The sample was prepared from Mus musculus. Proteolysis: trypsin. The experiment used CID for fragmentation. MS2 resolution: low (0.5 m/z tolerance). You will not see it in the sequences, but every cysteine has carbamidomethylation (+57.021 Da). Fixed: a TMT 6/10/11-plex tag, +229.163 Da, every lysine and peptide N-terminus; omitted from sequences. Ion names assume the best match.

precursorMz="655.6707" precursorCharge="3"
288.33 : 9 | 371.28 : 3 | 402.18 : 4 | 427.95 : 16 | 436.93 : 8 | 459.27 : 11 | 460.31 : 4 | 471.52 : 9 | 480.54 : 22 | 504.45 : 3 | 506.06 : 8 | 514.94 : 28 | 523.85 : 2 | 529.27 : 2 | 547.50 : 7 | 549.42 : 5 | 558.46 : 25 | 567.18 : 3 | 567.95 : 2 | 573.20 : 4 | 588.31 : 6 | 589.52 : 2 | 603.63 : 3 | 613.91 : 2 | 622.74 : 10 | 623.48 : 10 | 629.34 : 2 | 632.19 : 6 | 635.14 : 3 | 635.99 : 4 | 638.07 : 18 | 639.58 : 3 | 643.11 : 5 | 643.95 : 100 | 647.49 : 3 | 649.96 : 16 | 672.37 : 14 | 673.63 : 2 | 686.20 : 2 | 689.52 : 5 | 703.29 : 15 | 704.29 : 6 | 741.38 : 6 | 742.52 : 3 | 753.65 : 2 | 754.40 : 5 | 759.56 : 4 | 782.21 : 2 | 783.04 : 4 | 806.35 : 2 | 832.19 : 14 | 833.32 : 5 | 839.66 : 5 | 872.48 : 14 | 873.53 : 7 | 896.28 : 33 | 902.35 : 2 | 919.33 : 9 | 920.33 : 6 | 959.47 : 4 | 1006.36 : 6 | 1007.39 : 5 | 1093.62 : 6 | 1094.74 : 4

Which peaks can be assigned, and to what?
mz,ion
288.33,y2
402.18,y3
459.27,y4
588.31,y5
703.29,y6
919.33,y8
1006.36,y9
672.37,b4
872.48,b6
436.93,b6²⁺
959.47,b7
523.85,b8²⁺
896.28,b15²⁺
902.35,y8-NH3
741.38,b5-H2O
514.94,b8-H2O²⁺
558.46,b9-H2O²⁺
622.74,b10-H2O²⁺
649.96,precursor-H2O³⁺
704.29,y6+i
742.52,b5-H2O+i
873.53,b6+i
920.33,y8+i
1007.39,y9+i

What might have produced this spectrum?
TELVSISSSEDEGNLR
Estimated probability: 99%
Other candidates: none close

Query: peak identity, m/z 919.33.
The peak at m/z 919.33 belongs to y8, i.e. the last 8 residues (SEDEGNLR), charge 1+.